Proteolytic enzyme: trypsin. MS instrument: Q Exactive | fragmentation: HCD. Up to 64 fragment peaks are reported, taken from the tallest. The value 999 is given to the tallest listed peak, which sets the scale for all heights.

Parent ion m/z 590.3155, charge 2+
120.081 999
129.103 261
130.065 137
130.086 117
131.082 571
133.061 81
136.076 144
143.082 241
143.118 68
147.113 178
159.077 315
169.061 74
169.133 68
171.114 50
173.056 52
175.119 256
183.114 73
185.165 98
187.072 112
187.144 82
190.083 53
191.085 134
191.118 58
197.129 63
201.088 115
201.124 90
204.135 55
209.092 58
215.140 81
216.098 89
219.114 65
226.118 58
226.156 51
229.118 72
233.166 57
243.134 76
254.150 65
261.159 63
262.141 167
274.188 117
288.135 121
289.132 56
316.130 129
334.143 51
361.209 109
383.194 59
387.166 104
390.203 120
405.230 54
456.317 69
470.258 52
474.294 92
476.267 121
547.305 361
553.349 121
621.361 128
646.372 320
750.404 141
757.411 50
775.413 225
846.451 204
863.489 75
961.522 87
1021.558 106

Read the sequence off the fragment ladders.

The precursor has m/z 590.3155 and charge 2+, which gives a neutral mass of 1178.616 Da.

From the C-terminus, the y series, with water plus one proton (19.018) as its origin:
y1 147.113: +128.095 = K
y2 262.141: +115.028 = D
y3 361.209: +99.068 = V
y4 474.294: +113.085 = L/I
y5 621.361: +147.067 = F
y6 750.404: +129.043 = E
y7 863.489: +113.085 = L/I
y9 1021.558: +158.069 = a gap (could be A + S, or G + T, in either order)
Between the last y ion and the whole peptide (MH+): 158.07 = a gap (could be A + S, or G + T, in either order)

The b series goes from the N-terminus, and its starting value is a proton (1.007):
b2 159.077: +158.070 = a gap (could be A + S, or G + T, in either order)
b3 216.098: +57.021 = G

The complement of y 863.489 lies 101.04 from b 216.098: T

The steps fix [gap 158.070]GTLEFLVDK, where a mass stands for residues that they leave open. Any L could be I.

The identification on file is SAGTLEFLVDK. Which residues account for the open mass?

158.070 = SA (calculated 158.069)
Calculated mass 1178.618 Da; observed 1178.616 Da.

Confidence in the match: 99%
Annotated peaks:
- 147.11: y1 +K
- 262.14: y2 +D
- 361.21: y3 +V
- 474.29: y4 +L
- 621.36: y5 +F
- 750.40: y6 +E
- 863.49: y7 +L
- 1021.56: y9 +GT
- 159.08: b2 +SA
- 216.10: b3 +G
- 129.10: y1-H2O
- 130.09: y1-NH3
- 131.08: a2
- 390.20: internal-LEF
- 120.08: immonium F